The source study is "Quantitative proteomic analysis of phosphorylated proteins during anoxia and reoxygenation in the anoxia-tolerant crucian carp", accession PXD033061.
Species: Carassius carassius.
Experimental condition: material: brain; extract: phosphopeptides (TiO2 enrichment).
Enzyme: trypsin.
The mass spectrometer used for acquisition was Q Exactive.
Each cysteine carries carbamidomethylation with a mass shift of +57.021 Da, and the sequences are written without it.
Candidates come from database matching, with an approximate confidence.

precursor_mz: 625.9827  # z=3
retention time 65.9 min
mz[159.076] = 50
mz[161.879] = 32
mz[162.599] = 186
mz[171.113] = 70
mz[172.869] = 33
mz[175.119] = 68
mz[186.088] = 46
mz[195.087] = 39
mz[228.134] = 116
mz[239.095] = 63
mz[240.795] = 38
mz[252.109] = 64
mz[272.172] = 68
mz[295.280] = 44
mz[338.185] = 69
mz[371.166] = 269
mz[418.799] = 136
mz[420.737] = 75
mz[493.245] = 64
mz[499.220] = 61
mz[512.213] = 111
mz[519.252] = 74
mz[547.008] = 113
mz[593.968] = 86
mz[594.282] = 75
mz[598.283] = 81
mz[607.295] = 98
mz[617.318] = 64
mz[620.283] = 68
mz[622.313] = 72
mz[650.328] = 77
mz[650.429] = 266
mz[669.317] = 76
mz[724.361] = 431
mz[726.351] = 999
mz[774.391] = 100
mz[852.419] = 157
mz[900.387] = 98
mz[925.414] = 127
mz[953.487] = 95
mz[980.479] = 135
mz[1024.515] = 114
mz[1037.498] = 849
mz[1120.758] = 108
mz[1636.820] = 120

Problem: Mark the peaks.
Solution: 371.17 y3 +HNT; 186.09 y3++; 499.22 y4 +Q; 726.35 y7 +GGL; 953.49 y10 +GGL; 1024.52 y11 +A; 512.21 b5; 724.36 b7 +LV; 852.42 b8 +Q; 980.48 b10 +AG; 1037.50 b11 +G; 519.25 b11++; 617.32 y13-H2O++; 159.08 a2; 171.11 GL internal; 228.13 VQ internal; 252.11 HN internal

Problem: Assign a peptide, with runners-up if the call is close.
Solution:
1. DATSHLVQAGGLGGLQHNT: 99%

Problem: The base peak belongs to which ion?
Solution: The identity of the m/z 726.351 peak is y7: the last 7 residues (GGLQHNT), charge 1+.

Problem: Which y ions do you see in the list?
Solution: y3, y4, y7, y10 and y11.

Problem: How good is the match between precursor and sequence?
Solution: Error +1.5 ppm vs. calculated m/z 625.9818.